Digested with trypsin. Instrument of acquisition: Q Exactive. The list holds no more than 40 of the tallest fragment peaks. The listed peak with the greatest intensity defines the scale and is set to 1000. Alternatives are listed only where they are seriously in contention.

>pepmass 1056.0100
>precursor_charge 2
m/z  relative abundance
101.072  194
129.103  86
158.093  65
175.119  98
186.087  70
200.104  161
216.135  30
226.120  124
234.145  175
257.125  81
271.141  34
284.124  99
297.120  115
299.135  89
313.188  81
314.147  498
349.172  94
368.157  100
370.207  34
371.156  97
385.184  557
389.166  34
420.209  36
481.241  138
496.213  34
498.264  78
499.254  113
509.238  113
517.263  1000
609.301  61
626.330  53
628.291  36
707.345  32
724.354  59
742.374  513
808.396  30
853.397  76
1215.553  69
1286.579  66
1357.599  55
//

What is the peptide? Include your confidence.
NAQAIQQAAGNSSQPQPADSK
Certainty: 0.99

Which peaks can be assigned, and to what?
517.26 y5, 385.18 b4, 742.37 y7, 314.15 b3, 101.07 Imm-Q, 234.15 y2, 200.10 AQ internal, 481.24 b5-NH3, 226.12 QP internal, 297.12 b3-NH3, 509.24 PQPAD internal, 499.25 y5-H2O, 368.16 b4-NH3, 284.12 PAD internal, 371.16 PADS internal, 349.17 y3, 129.10 y1-H2O, 257.13 QQ internal, 313.19 QAI internal, 498.26 b5, 853.40 y8-NH3, 186.09 b2, 1215.55 y12, 158.09 a2, 609.30 b6-NH3, 724.35 y7-H2O, 626.33 b6, 628.29 y6-NH3, 420.21 y4, 271.14 AQA internal, 370.21 IQQ internal, 808.40 b8-NH3, 216.14 y2-H2O

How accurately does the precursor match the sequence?
We calculate m/z 1056.0092, so the error is +0.7 ppm.

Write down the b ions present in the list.
b2, b3, b4, b5 and b6.

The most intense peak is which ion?
At m/z 517.263: y5, corresponding to the last 5 residues (PADSK), charge 1+.